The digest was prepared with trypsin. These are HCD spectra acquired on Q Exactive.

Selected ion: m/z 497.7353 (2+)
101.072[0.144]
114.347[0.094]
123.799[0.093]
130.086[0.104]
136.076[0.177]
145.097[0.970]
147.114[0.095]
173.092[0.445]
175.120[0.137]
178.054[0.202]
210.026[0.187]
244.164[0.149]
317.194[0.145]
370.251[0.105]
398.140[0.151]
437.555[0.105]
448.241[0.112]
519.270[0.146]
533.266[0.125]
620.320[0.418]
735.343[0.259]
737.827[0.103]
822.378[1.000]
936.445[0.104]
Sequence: TASDTAMAAR
Confidence: 99%
Other possibilities: none
Elemental formula: C38H67N13O16S | Calculated monoisotopic mass: 993.4549 Da | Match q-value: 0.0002
Assignments:
  175.120 y1
  317.194 y3
  448.241 y4
  519.270 y5
  620.320 y6
  735.343 y7
  822.378 y8
  173.092 b2
  145.097 a2